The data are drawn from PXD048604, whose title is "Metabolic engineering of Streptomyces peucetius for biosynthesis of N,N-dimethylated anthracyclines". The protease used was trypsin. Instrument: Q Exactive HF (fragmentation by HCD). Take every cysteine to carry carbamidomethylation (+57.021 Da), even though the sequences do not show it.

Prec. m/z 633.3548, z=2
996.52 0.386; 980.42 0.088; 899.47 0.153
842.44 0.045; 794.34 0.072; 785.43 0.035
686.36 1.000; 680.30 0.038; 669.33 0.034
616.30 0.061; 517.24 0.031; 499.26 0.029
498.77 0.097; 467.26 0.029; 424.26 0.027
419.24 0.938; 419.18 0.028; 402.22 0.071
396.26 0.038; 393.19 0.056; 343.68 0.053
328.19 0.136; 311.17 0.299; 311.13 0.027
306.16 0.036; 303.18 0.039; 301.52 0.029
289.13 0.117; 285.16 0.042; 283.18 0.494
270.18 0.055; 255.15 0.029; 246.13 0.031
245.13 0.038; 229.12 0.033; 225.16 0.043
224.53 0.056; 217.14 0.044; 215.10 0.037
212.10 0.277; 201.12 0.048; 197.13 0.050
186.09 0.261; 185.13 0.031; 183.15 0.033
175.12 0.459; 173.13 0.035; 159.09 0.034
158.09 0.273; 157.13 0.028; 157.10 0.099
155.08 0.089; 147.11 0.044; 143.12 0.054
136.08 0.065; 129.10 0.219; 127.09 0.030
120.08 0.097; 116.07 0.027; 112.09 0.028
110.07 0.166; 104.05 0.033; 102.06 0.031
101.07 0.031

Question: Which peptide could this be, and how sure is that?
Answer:
  GVLPGGVPGTQAGR (99%)

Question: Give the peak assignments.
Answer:
175.12 → y1
303.18 → y3
686.36 → y7
343.68 → y7++
785.43 → y8
842.44 → y9
899.47 → y10
996.52 → y11
498.77 → y11++
157.10 → b2
270.18 → b3
424.26 → b5
158.09 → y1-NH3
669.33 → y7-NH3
129.10 → a2
396.26 → a5
212.10 → int. PGG
311.17 → int. PGGV
101.07 → immonium Q
112.09 → immonium R-NH3

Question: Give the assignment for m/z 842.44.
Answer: The ion observed at m/z 842.44 is y9. It represents the last 9 residues (GVPGTQAGR), charge 1+.